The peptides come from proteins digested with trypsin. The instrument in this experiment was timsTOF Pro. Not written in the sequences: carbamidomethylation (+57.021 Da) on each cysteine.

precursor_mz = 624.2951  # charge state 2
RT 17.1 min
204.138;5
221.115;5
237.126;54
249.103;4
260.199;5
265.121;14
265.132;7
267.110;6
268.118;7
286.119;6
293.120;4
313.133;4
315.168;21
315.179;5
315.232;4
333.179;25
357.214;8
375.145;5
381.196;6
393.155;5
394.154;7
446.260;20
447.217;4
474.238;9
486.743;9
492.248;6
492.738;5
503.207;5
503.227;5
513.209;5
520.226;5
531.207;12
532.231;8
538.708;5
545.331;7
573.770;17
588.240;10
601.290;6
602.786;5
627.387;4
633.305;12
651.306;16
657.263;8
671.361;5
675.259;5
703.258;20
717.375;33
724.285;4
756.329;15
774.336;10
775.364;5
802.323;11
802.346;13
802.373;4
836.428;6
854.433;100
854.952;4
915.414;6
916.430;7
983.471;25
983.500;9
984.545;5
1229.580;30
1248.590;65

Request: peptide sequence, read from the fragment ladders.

With m/z 624.2951 and charge 2+, the precursor has a neutral mass of 1246.576 Da.

y-ion series, C-terminus onward, starting at 19.018 (water plus a proton):
y2 204.138: +185.120 = possibly G + K (order not shown)
y3 333.179: +129.041 = E
y4 446.260: +113.081 = L/I
y5 545.331: +99.071 = V
y7 717.375: +172.044 = possibly D + G (order not shown)
y8 854.433: +137.058 = H
y9 983.471: +129.038 = E
MH+ minus the last y ion: 264.11 = possibly T + Y (order not shown)

b ladder, starting at 1.007 for a proton, read from the N-terminus:
b2 265.121: +264.114 = possibly T + Y (order not shown)
b3 394.154: +129.033 = E
b5 588.240: +194.086 = possibly G + H, or P + P (order not shown)
b6 703.258: +115.018 = perhaps D
b8 915.414: +212.156 = possibly L/I + V (order not shown)
Step from the final b ion to the whole peptide (MH+ - H2O): 314.16 = possibly K + W (order not shown)

The complement of y 717.375 lies 57.02 from b 588.240: G

Putting the steps together: {264.114}EHG{115.018}VLE{185.120}. This is not a full sequence. Mass does not tell L from I, so L stands for either.

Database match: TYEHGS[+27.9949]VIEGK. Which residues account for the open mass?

- TY: calculated 264.111, observed 264.114
- S[+27.9949]: calculated 115.027, observed 115.018
- GK: calculated 185.116, observed 185.120
Peptide mass: 1246.583 Da (calculated).

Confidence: 85%
Matched peaks: 204.138 = y2, 237.126 = a2, 265.121 = b2, 267.110 = int. EH, 315.168 = y3-H2O, 333.179 = y3, 394.154 = b3, 446.260 = y4, 492.248 = y9^2, 513.209 = b4-H2O, 545.331 = y5, 573.770 = y10^2, 588.240 = b5, 703.258 = b6, 717.375 = y7, 774.336 = a7, 802.346 = b7, 836.428 = y8-H2O, 854.433 = y8, 915.414 = b8, 983.471 = y9